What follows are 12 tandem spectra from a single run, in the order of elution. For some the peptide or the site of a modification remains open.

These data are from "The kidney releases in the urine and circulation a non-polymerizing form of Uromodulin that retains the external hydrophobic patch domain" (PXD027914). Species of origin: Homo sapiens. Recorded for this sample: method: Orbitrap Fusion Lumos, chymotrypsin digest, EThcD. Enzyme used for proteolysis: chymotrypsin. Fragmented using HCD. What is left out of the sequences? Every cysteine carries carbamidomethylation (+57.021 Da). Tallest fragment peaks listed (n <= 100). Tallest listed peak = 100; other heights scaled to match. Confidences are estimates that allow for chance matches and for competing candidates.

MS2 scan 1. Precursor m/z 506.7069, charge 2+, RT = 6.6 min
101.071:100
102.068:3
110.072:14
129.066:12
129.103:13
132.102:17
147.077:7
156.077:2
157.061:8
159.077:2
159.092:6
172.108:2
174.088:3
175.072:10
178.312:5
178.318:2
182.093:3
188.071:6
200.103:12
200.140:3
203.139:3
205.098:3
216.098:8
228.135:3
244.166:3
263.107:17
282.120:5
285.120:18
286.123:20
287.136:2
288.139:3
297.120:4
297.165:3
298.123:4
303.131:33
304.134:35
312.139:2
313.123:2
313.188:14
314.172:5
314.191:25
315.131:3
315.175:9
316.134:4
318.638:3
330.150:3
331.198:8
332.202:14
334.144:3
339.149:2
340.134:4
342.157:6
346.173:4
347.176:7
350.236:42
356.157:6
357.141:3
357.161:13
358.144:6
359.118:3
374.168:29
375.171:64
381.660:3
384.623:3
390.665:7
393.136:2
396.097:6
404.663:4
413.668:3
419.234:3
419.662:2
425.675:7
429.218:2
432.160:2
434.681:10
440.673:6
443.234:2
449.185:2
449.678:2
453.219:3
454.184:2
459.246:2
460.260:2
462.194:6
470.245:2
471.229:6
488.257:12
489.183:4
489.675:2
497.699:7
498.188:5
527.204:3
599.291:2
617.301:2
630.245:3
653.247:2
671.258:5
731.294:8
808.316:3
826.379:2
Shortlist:
- SGHTCQHW (70%)
Observed mass: 1011.399 Da
Ion assignments:
immonium Q 101.071
immonium H 110.072
immonium W 159.092
y1 205.098
b3 282.120
y2 342.157
y5-H2O 2+ 357.141
b7 2+ 404.663
y6-H2O 2+ 425.675
y6 2+ 434.681
y7-H2O 2+ 454.184
p-H2O 2+ 497.699
y4 630.245
b6-H2O 653.247
b6 671.258
y5 731.294
b7 808.316

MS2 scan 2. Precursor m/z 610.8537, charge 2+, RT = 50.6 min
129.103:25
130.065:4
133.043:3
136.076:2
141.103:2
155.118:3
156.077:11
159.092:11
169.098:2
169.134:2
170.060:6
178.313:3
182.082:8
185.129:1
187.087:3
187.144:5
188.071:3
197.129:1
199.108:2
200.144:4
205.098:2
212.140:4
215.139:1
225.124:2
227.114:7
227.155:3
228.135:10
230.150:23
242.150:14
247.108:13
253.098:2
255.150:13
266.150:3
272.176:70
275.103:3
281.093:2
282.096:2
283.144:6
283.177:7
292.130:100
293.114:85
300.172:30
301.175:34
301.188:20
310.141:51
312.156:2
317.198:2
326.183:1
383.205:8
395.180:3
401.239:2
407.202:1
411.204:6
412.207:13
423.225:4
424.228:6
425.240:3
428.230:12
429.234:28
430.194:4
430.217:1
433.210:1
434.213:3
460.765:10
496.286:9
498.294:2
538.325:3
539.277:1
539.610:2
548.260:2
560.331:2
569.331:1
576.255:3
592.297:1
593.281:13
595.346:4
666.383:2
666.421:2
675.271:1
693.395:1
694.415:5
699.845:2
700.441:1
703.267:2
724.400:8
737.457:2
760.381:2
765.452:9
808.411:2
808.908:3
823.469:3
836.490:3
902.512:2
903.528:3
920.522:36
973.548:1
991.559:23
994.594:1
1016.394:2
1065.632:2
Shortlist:
- TKAPVDLLGVAH (99%)
PTMs: none; Monoisotopic mass: 1219.6925 Da; Error: +0.3 ppm; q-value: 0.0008; Observed mass: 1219.693 Da
Ion assignments:
y1 156.077
b2-H2O 212.140
y2 227.114
int. GVA 228.135
b2 230.150
b3-H2O 283.177
b3 301.188
int. PVD 312.156
y3 326.183
y4 383.205
int. PVDL 425.240
y9 2+ 460.765
y5 496.286
int. PVDLL 538.325
y11 2+ 560.331
int. PVDLLG 595.346
y7 724.400
y8 823.469
y9-H2O 902.512
y9 920.522
y10-H2O 973.548
y10 991.559
b10 994.594
b11 1065.632

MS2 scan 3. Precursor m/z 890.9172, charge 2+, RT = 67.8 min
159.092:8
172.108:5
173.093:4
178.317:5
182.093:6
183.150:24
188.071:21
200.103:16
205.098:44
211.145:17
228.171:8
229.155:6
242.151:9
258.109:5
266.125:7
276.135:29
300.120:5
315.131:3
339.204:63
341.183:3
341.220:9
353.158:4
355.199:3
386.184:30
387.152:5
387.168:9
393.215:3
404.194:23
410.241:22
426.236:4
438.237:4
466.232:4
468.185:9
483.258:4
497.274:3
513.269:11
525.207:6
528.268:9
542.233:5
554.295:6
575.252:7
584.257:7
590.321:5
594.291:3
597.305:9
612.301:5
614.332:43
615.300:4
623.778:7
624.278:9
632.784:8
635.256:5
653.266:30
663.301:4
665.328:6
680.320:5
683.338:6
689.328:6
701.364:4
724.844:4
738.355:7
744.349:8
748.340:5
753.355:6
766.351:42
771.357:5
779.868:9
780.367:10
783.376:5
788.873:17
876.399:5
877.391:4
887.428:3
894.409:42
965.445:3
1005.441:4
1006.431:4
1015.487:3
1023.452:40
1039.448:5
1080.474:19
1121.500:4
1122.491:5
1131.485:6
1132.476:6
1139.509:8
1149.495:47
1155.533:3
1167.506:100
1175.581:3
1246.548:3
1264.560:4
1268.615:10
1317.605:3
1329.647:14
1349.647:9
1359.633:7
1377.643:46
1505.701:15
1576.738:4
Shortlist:
- GAHSDGQLQEGSPIQAW (99%)
PTMs: none; Monoisotopic mass: 1779.8176 Da; Error: +1.2 ppm; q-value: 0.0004; Observed mass: 1779.820 Da
Ion assignments:
immonium W 159.092
int. QA-CO 172.108
int. PI-CO 183.150
int. QA 200.103
y1 205.098
int. PI 211.145
int. QL 242.151
int. QE 258.109
b3 266.125
y2 276.135
int. QEG 315.131
int. PIQ 339.204
b4 353.158
int. GSPI 355.199
y3-H2O 386.184
y3-NH3 387.168
y3 404.194
int. PIQA 410.241
int. SPIQ 426.236
b5 468.185
b6 525.207
b12-H2O 2+ 575.252
b12 2+ 584.257
y5-NH3 597.305
y5 614.332
b13-H2O 2+ 623.778
b13-H2O 2+ isotope 624.278
b13 2+ 632.784
b7-H2O 635.256
b7 653.266
b14-H2O 2+ 680.320
b14 2+ 689.328
y6 701.364
a8 738.355
b15-H2O 2+ 744.349
b8-H2O 748.340
b15 2+ 753.355
b8 766.351
b16-H2O 2+ 779.868
b16-NH3 2+ 780.367
b16 2+ 788.873
b9-H2O 876.399
b9-NH3 877.391
y8 887.428
b9 894.409
b10-H2O 1005.441
b10-NH3 1006.431
y9 1015.487
b10 1023.452
b11 1080.474
a12 1139.509
b12-H2O 1149.495
b12 1167.506
b13-H2O 1246.548
b13 1264.560
a14 1349.647
b14-H2O 1359.633
b14 1377.643
b15 1505.701
b16 1576.738

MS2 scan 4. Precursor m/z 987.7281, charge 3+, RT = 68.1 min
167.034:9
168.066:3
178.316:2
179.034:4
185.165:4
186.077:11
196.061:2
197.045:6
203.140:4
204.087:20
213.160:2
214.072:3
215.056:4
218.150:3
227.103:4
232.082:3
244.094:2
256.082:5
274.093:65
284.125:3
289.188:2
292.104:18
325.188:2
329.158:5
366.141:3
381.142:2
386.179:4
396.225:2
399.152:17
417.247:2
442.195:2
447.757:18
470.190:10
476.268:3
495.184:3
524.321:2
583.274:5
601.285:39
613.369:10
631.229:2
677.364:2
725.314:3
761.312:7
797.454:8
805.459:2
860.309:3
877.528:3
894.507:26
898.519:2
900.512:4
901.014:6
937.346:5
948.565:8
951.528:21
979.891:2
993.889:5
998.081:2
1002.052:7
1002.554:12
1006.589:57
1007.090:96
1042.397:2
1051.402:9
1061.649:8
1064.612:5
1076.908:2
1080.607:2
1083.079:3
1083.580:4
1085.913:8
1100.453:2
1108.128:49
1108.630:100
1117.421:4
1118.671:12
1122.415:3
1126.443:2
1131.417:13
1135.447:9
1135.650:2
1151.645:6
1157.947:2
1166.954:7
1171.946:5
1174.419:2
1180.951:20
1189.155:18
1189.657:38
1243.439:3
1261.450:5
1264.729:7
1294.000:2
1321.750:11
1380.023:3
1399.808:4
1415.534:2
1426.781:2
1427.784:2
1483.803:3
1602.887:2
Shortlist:
- RGDGWH(+15.99)CECSPGSCGPGLDCVPEGDAL (20%)
- RGDGW(+15.99)HCECSPGSCGPGLDCVPEGDAL (20%)
Observed mass: 2960.162 Da
Ion assignments (best match):
y2 203.140
b3 329.158
b4 386.179
y6-H2O 583.274
y6 601.285
b10 2+ 631.229
b6 725.314
b15 2+ 860.309
b17 2+ 937.346
b18 2+ 993.889
b19-H2O 2+ 1042.397
b19 2+ 1051.402
b20-H2O 2+ 1122.415
b20 2+ 1131.417
b21-H2O 2+ 1171.946
b9 1174.419
b21 2+ 1180.951
b10-H2O 1243.439
b10 1261.450
b23 2+ 1294.000
b25 2+ 1380.023
b12 1415.534

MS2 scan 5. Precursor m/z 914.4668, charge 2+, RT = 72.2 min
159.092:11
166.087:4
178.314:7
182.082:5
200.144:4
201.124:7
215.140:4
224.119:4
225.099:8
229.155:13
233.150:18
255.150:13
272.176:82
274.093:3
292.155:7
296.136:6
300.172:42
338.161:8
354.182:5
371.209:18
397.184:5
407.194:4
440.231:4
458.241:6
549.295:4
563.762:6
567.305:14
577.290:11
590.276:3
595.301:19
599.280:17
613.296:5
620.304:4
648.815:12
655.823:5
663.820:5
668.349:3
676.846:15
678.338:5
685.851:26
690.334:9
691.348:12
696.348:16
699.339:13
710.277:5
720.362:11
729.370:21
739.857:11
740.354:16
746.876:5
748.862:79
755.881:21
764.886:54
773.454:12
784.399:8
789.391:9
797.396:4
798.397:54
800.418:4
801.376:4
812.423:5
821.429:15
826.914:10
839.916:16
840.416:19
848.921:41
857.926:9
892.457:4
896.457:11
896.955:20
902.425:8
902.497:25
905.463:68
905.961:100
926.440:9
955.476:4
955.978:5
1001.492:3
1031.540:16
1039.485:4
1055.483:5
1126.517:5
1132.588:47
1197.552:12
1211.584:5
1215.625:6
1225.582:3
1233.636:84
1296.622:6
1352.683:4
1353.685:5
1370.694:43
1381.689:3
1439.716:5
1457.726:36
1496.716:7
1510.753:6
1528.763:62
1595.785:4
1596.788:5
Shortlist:
- WIASHTTEERGLN(+0.98)VTL (99%)
PTMs: deamidation on N13; Monoisotopic mass: 1826.9163 Da; Error: +1.5 ppm; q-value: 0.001; Observed mass: 1826.919 Da
Ion assignments:
immonium W 159.092
int. VT 201.124
y2-H2O 215.140
int. SH 225.099
y2 233.150
a2 272.176
int. ASH 296.136
b2 300.172
b3 371.209
int. ASHT 397.184
b4-H2O 440.231
b4 458.241
a5 567.305
b5-H2O 577.290
b5 595.301
a6 668.349
y12-H2O 2+ 676.846
b6-H2O 678.338
y12 2+ 685.851
b12 2+ 691.348
b6 696.348
y13-H2O 2+ 720.362
y13 2+ 729.370
b13-H2O 2+ 739.857
b13-NH3 2+ 740.354
b13 2+ 748.862
y14-H2O 2+ 755.881
y14 2+ 764.886
y7 773.454
b14-H2O 2+ 789.391
b7 797.396
b14 2+ 798.397
y15-H2O 2+ 812.423
y15 2+ 821.429
b15-H2O 2+ 839.916
b15-H2O 2+ isotope 840.416
b15 2+ 848.921
y8 902.497
p-H2O 2+ 905.463
p-NH3 2+ 905.961
b8 926.440
y9 1031.540
b9 1055.483
y10 1132.588
b10 1211.584
y11-H2O 1215.625
y11 1233.636
y12-H2O 1352.683
y12-H2O isotope 1353.685
y12 1370.694
b12 1381.689
y13-H2O 1439.716
y13 1457.726
b13 1496.716
y14-H2O 1510.753
y14 1528.763
b14 1595.785
b14 isotope 1596.788

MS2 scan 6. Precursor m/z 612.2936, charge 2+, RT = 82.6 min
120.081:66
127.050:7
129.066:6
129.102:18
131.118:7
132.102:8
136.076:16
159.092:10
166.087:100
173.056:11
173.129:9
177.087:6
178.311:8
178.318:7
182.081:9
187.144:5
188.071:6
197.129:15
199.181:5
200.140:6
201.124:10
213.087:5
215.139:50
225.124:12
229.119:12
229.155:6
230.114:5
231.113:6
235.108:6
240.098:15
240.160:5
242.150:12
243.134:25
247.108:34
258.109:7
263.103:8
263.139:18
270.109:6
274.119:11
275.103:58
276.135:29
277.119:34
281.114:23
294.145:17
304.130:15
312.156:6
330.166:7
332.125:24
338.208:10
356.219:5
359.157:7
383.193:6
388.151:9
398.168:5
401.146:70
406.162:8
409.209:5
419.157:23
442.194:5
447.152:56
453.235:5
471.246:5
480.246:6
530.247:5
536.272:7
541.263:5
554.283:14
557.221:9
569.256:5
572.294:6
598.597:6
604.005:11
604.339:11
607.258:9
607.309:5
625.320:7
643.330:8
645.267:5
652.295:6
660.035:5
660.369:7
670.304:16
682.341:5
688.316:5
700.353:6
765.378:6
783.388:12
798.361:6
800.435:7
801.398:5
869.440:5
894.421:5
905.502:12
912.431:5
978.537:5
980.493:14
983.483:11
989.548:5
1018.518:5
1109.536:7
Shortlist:
- EILDTAGTEQF (99%)
PTMs: none; Monoisotopic mass: 1222.5717 Da; Error: +0.7 ppm; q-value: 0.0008; Observed mass: 1222.573 Da
Ion assignments:
immonium F 120.081
y1 166.087
a2 215.139
b2-H2O 225.124
int. TAG 230.114
b2 243.134
y2-H2O 276.135
y2-NH3 277.119
y2 294.145
int. LDT-H2O 312.156
int. LDT 330.166
b3-H2O 338.208
b3 356.219
int. TEQ 359.157
y3-NH3 406.162
b4-H2O 453.235
b4 471.246
b5-H2O 554.283
b5 572.294
b6-H2O 625.320
b6 643.330
y6 652.295
b7-H2O 682.341
b7 700.353
b8-H2O 783.388
b8 801.398
b9-H2O 912.431

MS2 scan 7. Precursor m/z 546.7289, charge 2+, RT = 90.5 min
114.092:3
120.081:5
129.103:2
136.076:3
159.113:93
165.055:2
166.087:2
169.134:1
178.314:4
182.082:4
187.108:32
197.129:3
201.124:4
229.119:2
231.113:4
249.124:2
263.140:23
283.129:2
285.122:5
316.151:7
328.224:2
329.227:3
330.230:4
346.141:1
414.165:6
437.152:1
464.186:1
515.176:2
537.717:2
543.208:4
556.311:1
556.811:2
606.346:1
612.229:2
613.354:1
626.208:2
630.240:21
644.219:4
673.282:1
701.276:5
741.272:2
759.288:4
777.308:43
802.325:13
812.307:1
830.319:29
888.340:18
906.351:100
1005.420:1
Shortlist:
- SVEFSEEPF with a sodium ion in place of a proton (+21.982 Da) (unlocalised) (90%)
Observed mass: 1091.443 Da
Ion assignments:
immonium F 120.081
a2 159.113
y1 166.087
b2 187.108
int. VE-CO 201.124
int. VE 229.119
y2 263.140
b3 316.151
y3 414.165
int. FSEE(+21.98) 515.176
y4 543.208
y5-H2O 612.229
y5 630.240
y6 777.308
a7 802.325
b7-H2O 812.307
b7 830.319
y7-H2O 888.340
y7 906.351
y8 1005.420

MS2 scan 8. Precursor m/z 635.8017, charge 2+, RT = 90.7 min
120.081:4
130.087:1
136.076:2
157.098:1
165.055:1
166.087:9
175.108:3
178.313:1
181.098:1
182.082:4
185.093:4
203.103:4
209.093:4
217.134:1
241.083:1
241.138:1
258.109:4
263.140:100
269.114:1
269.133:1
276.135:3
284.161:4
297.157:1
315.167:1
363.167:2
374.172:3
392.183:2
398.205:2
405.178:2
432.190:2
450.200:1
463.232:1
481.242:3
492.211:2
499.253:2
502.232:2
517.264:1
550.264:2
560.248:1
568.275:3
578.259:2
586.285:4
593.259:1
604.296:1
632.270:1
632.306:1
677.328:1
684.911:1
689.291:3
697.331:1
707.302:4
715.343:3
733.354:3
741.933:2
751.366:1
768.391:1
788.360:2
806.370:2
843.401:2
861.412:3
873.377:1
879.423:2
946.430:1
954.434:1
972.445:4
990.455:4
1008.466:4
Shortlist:
- TTVGGTSFQEPF (99%)
PTMs: none; Monoisotopic mass: 1269.5877 Da; Error: +0.9 ppm; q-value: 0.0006; Observed mass: 1269.589 Da
Ion assignments:
immonium F 120.081
int. VG 157.098
y1 166.087
a2 175.108
b2-H2O 185.093
b2 203.103
int. QE 258.109
y2 263.140
int. FQ 276.135
b3-H2O 284.161
int. TVGG 315.167
int. SFQ 363.167
y3-H2O 374.172
y3 392.183
b5-H2O 398.205
int. FQE 405.178
int. SFQE 492.211
b6-H2O 499.253
y4-H2O 502.232
b6 517.264
b7-H2O 586.285
b7 604.296
b8-H2O 733.354
b8 751.366
b9-H2O 861.412
b9 879.423
b10-H2O 990.455
b10 1008.466

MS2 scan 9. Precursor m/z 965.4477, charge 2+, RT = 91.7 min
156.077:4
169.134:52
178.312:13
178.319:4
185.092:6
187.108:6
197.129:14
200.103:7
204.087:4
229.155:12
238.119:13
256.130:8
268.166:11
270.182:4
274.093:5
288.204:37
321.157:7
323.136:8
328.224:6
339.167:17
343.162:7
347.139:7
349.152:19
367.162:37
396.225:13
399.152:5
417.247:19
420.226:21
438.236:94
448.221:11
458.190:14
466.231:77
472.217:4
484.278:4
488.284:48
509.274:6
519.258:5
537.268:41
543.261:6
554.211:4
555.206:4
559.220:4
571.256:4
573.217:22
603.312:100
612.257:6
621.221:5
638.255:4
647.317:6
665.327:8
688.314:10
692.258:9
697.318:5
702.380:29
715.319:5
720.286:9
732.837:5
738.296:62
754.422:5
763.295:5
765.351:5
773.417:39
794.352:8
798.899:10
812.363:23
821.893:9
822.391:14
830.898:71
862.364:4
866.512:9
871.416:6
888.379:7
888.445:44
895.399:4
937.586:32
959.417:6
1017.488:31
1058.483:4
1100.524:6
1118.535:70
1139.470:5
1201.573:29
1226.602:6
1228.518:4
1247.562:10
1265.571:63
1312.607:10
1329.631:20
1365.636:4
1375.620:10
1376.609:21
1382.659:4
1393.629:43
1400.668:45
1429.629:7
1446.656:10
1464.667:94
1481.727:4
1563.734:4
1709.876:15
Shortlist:
- Q(-17.03)GTPVAQM(+15.99)TEDAVDAERL (70%)
Observed mass: 1928.881 Da
Ion assignments:
int. PV-CO 169.134
int. PV 197.129
int. AQ 200.103
int. GTP-H2O 238.119
int. GTP 256.130
int. PVA 268.166
y2 288.204
a4 339.167
int. AQM(+15.99) 347.139
b4-H2O 349.152
b4 367.162
int. PVAQ 396.225
y3 417.247
a5 438.236
b5-H2O 448.221
b5 466.231
int. DAER 472.217
y4 488.284
a6 509.274
b6-H2O 519.258
b6 537.268
int. PVAQM(+15.99) 543.261
y5 603.312
b7-H2O 647.317
b7 665.327
y12-H2O 2+ 688.314
y12 2+ 697.318
y6 702.380
y13 2+ 732.837
y7 773.417
b8-H2O 794.352
y15-CH4SO 2+ 798.899
b8 812.363
y15-H2O 2+ 821.893
y15-NH3 2+ 822.391
y15 2+ 830.898
y8-NH3 871.416
y8 888.445
b9-H2O 895.399
y9 1017.488
y10-H2O 1100.524
y10 1118.535
b11-H2O 1139.470
y11-CH4SO 1201.573
b12 1228.518
y11-H2O 1247.562
y11 1265.571
y12-CH4SO 1329.631
y12-H2O 1375.620
y12-NH3 1376.609
y12 1393.629
y13-CH4SO 1400.668
y13-H2O 1446.656
y13 1464.667
y14 1563.734

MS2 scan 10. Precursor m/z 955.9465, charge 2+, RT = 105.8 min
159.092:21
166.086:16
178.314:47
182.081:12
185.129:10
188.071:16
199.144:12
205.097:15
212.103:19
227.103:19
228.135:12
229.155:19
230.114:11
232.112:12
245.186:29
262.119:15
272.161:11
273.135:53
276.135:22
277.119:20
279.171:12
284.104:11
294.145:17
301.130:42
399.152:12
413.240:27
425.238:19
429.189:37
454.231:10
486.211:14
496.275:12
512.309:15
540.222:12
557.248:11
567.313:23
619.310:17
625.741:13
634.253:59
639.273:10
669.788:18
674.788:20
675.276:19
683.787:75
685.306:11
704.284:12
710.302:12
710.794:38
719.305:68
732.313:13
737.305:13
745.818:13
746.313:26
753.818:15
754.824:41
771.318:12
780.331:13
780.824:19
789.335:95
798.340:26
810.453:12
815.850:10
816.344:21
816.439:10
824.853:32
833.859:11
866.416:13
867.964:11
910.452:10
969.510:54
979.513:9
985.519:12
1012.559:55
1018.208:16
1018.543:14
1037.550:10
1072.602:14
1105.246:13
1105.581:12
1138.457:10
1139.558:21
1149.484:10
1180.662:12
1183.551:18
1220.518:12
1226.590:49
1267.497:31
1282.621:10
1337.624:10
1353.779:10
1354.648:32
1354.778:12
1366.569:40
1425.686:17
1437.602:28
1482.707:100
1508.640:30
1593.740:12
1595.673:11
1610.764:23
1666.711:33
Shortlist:
- NWQGAQSTQDEVAASAIL + a sodium ion in place of a proton (+21.982 Da) (site open) (90%)
Observed mass: 1909.878 Da
Ion assignments:
immonium W 159.092
int. AAS-H2O 212.103
int. AAS 230.114
y2 245.186
int. SAI 272.161
a2 273.135
b2-NH3 284.104
b2 301.130
b3 429.189
b4 486.211
b5-NH3 540.222
b5 557.248
b6 685.306
y9 910.452
b10 1138.457
y11 1139.558
y12 1226.590
b11 1267.497
y13-NH3 1337.624
y13 1354.648
b12 1366.569
y14 1425.686
b13 1437.602
y15 1482.707
b14 1508.640
y16-NH3 1593.740
b15 1595.673
y16 1610.764
b16 1666.711

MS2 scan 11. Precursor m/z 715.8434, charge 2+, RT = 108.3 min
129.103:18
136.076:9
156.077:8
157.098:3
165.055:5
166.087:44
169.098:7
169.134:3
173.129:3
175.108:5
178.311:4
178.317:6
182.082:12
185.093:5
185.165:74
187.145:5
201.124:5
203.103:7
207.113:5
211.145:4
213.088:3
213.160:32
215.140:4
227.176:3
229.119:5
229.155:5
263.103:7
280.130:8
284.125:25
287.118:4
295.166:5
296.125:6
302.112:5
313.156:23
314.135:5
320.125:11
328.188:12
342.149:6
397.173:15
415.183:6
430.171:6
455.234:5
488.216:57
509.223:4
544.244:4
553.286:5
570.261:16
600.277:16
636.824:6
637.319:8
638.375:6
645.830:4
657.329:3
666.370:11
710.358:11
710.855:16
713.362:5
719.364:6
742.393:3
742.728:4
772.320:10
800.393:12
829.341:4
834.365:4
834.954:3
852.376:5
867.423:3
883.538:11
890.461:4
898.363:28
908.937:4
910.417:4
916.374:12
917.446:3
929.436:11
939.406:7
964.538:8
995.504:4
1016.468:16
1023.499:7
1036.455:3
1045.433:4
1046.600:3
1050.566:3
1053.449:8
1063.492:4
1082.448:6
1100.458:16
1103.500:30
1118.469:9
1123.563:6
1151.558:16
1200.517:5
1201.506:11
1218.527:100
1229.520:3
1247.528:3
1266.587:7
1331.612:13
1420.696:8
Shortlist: unidentified
Observed mass: 1429.672 Da

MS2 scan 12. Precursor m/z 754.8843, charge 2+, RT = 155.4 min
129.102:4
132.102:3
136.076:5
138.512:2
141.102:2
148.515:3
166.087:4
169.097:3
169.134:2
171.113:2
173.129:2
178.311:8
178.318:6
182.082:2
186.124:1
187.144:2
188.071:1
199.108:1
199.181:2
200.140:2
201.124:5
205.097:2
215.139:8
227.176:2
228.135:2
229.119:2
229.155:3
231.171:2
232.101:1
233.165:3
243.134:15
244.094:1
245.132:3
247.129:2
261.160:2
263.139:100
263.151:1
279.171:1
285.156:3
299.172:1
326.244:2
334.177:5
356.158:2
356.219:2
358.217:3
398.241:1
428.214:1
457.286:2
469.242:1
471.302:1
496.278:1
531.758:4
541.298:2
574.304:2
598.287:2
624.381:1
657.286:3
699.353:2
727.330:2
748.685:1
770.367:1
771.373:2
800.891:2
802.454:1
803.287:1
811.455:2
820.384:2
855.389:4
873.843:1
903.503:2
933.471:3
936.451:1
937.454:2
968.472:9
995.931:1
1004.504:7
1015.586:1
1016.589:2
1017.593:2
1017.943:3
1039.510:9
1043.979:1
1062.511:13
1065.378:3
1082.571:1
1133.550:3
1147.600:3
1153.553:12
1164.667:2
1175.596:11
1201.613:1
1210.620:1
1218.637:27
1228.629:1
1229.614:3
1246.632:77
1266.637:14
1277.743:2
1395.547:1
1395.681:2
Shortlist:
- IELNALQEELAPF and a sodium ion in place of a proton (+21.982 Da), position not fixed by the fragments (90%)
Observed mass: 1507.754 Da
Ion assignments:
int. AP-CO 141.102
y1 166.087
int. AP 169.097
int. LN-CO 200.140
a2 215.139
int. LN 228.135
b2 243.134
y2 263.139
int. LNA 299.172
y3 334.177
b3 356.219
int. ELNA 428.214
b5 541.298
y5 598.287
y6 727.330
y7 855.389
y8 968.472
y9 1039.510
b9 1062.511
a10 1147.600
y10 1153.553
b10 1175.596
a11 1218.637
b11-H2O 1228.629
b11-NH3 1229.614
b11 1246.632
y11 1266.637
y12 1395.681